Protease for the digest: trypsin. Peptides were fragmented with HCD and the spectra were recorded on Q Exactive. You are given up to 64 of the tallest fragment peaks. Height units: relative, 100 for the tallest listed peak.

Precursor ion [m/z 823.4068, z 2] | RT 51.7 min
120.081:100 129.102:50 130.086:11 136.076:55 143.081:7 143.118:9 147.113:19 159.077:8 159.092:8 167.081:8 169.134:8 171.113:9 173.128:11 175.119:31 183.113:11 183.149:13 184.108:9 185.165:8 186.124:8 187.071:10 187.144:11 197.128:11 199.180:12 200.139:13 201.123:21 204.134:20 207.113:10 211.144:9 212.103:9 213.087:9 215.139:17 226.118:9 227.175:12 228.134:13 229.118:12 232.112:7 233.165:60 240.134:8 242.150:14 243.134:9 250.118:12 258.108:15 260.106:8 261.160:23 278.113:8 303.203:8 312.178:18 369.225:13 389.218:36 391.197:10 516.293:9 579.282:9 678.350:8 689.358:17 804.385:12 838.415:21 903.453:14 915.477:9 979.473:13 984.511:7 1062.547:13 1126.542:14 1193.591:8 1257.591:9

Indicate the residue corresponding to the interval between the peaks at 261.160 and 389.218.
The two peaks differ by 128.058; this matches glutamine (Q), residue mass 128.059.

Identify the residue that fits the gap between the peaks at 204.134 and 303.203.
Delta = 99.069; match: valine (V) (residue mass 99.068).

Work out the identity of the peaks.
{"y_1 +K": 147.113, "y_2 +G": 204.134, "y_3 +V": 303.203, "y_5 +M[Oxidation]E": 579.282, "y_6 +V": 678.350, "y_9 +SDV": 979.473, "y_10 +F": 1126.542, "y_11 +M": 1257.591, "b_2 +FI": 261.160, "b_3 +Q": 389.218, "y_1-H2O": 129.102, "y_1-NH3": 130.086, "y_2-H2O": 186.124, "y_9-CH4SO": 915.477, "y_10-CH4SO": 1062.547, "y_11-CH4SO": 1193.591, "a_2": 233.165, "F immonium": 120.081}

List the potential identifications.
{"FIQMFSDVVM[Oxidation]EVGK": "almost certain"}

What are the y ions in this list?
y1, y2, y3, y5, y6, y9, y10 and y11.